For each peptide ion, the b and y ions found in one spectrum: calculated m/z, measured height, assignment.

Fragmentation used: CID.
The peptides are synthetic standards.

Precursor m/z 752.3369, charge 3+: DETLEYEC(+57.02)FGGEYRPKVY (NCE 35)
(245.077,0.065) b2
(281.150,0.024) y2
(346.124,0.080) b3
(409.245,0.010) y3
(413.235,0.065) y6^2+
(459.209,0.035) b4
(477.756,0.020) y7^2+
(506.267,0.073) y8^2+
(506.297,0.073) y4
(534.777,0.068) y9^2+
(588.251,0.125) b5
(608.311,0.044) y10^2+
(662.398,0.716) y5
(688.327,0.197) y11^2+
(825.462,0.034) y6
(834.380,0.833) y13^2+
(875.357,0.138) b14^2+
(880.357,0.102) b7
(898.901,1.000) y14^2+
(923.883,0.040) b15^2+
(954.504,0.034) y7
(955.443,0.561) y15^2+
(987.931,0.137) b16^2+
(1005.967,0.807) y16^2+
(1011.526,0.057) y8
(1037.465,0.160) b17^2+
(1040.388,0.015) b8
(1068.547,0.020) y9
(1070.488,0.022) y17^2+
(1187.456,0.015) b9
(1215.616,0.006) y10
(1244.478,0.008) b10
(1301.499,0.005) b11
(1375.646,0.010) y11
(1430.542,0.005) b12
(1504.689,0.001) y12

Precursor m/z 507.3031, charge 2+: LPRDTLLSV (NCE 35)
(205.118,0.488) y2
(211.144,0.002) b2
(318.202,0.064) y3
(348.706,0.020) b6^2+
(367.245,0.007) b3
(405.248,0.087) b7^2+
(431.286,0.025) y4
(448.764,0.384) b8^2+
(450.761,0.044) y8^2+
(482.272,0.013) b4
(532.334,0.008) y5
(583.320,0.027) b5
(647.361,0.003) y6
(696.404,0.272) b6
(803.462,0.010) y7
(809.488,1.000) b7
(896.520,0.089) b8
(900.515,0.011) y8

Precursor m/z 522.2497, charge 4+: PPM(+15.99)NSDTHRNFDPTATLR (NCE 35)
(175.119,0.004) y1
(195.113,0.003) b2
(195.129,0.003) y3^2+
(230.648,0.001) y4^2+
(281.171,0.002) y5^2+
(288.203,0.008) y2
(329.698,0.082) y6^2+
(342.148,0.001) b3
(387.211,0.013) y7^2+
(389.251,0.040) y3
(389.505,0.040) b10^3+
(397.547,0.001) y10^3+
(438.528,0.011) b11^3+
(443.234,0.009) y11^3+
(448.682,0.001) b8^2+
(460.288,0.083) y4
(476.870,1.000) b12^3+
(476.916,1.000) y12^3+
(509.221,0.025) b13^3+
(515.259,0.009) y13^3+
(517.767,0.005) y9^2+
(542.904,0.055) b14^3+
(543.223,0.055) b5
(544.269,0.005) y14^3+
(561.336,0.037) y5
(566.583,0.011) b15^3+
(582.284,0.001) y15^3+
(583.754,0.002) b10^2+
(595.817,0.008) y10^2+
(631.295,0.003) y16^3+
(657.288,0.005) b11^2+
(658.250,0.359) b6
(658.388,0.359) y6
(663.646,0.016) y17^3+
(664.347,0.013) y11^2+
(714.802,0.174) b12^2+
(714.871,0.174) y12^2+
(759.298,0.002) b7
(763.328,0.004) b13^2+
(772.384,0.006) y13^2+
(773.415,0.003) y7
(813.852,0.005) b14^2+
(849.370,0.004) b15^2+
(896.357,0.001) b8
(920.484,0.001) y8
(946.439,0.001) y16^2+
(1190.628,0.001) y10

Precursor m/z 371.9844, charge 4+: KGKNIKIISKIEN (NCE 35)
(105.411,0.001) b3^3+
(133.061,0.516) y1
(143.425,0.005) b4^3+
(157.613,0.007) b3^2+
(181.120,0.027) b5^3+
(186.124,0.045) b2
(214.634,0.007) b4^2+
(252.145,0.047) y4^2+
(262.103,0.088) y2
(271.176,0.055) b5^2+
(295.661,0.179) y5^2+
(299.208,0.403) b8^3+
(314.219,0.091) b3
(315.531,0.068) y8^3+
(328.218,0.299) b9^3+
(335.224,0.193) b6^2+
(352.203,0.608) y6^2+
(353.225,0.050) y9^3+
(375.187,0.114) y3
(391.766,0.573) b7^2+
(408.611,0.789) b11^3+
(408.745,0.789) y7^2+
(448.308,0.407) b8^2+
(452.945,0.953) y12^3+
(472.792,0.187) y8^2+
(491.824,0.299) b9^2+
(503.282,0.383) y4
(529.334,0.118) y9^2+
(541.346,0.074) b5
(555.872,0.272) b10^2+
(586.356,0.126) y10^2+
(590.314,1.000) y5
(612.414,0.270) b11^2+
(650.403,0.005) y11^2+
(669.441,0.132) b6
(676.935,0.007) b12^2+
(703.398,0.046) y6
(782.525,0.012) b7
(816.483,0.010) y7
(895.609,0.002) b8
(982.641,0.001) b9

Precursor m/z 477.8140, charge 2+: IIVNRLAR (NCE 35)
(175.119,0.540) y1
(227.175,0.433) b2
(246.156,0.067) y2
(258.174,0.033) y4^2+
(298.698,0.016) b5^2+
(315.196,0.057) y5^2+
(326.244,0.041) b3
(355.240,0.043) b6^2+
(359.240,0.253) y3
(364.730,0.258) y6^2+
(390.758,0.039) b7^2+
(421.272,0.308) y7^2+
(440.287,0.033) b4
(515.341,0.045) y4
(596.388,0.204) b5
(629.384,0.095) y5
(709.472,0.123) b6
(728.453,0.218) y6
(780.509,1.000) b7
(841.537,0.013) y7

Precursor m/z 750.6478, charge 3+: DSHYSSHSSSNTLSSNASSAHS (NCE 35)
(243.109,0.043) y2
(252.098,0.001) b4^2+
(280.127,0.002) y6^2+
(314.146,0.014) y3
(337.149,0.005) y7^2+
(339.130,0.004) b6^2+
(340.125,0.048) b3
(401.178,0.050) y4
(407.659,0.027) b7^2+
(424.181,0.007) y9^2+
(451.175,0.036) b8^2+
(480.723,0.007) y10^2+
(488.210,0.125) y5
(494.691,0.033) b9^2+
(503.188,0.056) b4
(531.247,0.013) y11^2+
(538.207,0.030) b10^2+
(559.247,0.113) y6
(588.268,0.023) y12^2+
(590.221,0.029) b5
(595.229,0.118) b11^2+
(631.784,0.060) y13^2+
(645.753,0.369) b12^2+
(673.290,0.198) y7
(675.300,0.054) y14^2+
(677.253,0.206) b6
(702.295,0.685) b13^2+
(718.816,0.098) y15^2+
(760.322,0.210) y8
(787.346,0.029) y16^2+
(789.327,0.064) b15^2+
(814.311,0.066) b7
(846.348,0.140) b16^2+
(847.354,1.000) y9
(874.378,0.134) y18^2+
(881.867,0.246) b17^2+
(901.344,0.053) b8
(925.383,0.172) b18^2+
(955.909,0.164) y19^2+
(960.438,0.267) y10
(968.899,0.025) b19^2+
(988.375,0.039) b9
(1004.417,0.071) b20^2+
(1024.439,0.026) y20^2+
(1061.486,0.073) y11
(1075.408,0.020) b10
(1175.529,0.026) y12
(1189.450,0.031) b11
(1262.561,0.017) y13
(1290.498,0.020) b12
(1349.593,0.008) y14
(1403.582,0.020) b13
(1436.625,0.009) y15
(1490.614,0.002) b14

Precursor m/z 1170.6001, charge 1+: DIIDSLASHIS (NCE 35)
(342.202,0.002) b3
(356.193,0.014) y3
(443.225,0.029) y4
(457.229,0.007) b4
(514.262,0.028) y5
(544.261,0.014) b5
(627.346,0.010) y6
(657.345,0.023) b6
(714.378,0.064) y7
(728.383,0.051) b7
(815.415,0.052) b8
(829.405,0.027) y8
(942.489,0.021) y9
(952.473,0.384) b9
(1055.573,0.056) y10
(1065.557,1.000) b10

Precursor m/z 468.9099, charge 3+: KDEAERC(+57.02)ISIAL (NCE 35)
(132.102,0.001) y1
(187.090,0.001) b3^2+
(203.139,0.036) y2
(222.608,0.001) b4^2+
(244.129,0.001) b2
(316.223,0.005) y3
(365.180,0.001) b6^2+
(373.172,0.001) b3
(403.255,0.012) y4
(444.209,0.001) b4
(445.195,0.002) b7^2+
(481.260,0.001) y8^2+
(501.737,0.027) b8^2+
(516.339,0.001) y5
(545.253,0.025) b9^2+
(573.251,0.001) b5
(601.795,0.183) b10^2+
(637.314,1.000) b11^2+
(676.370,0.001) y6
(729.353,0.001) b6
(832.471,0.001) y7
(889.383,0.001) b7
(961.514,0.001) y8
(1002.467,0.001) b8
(1032.551,0.001) y9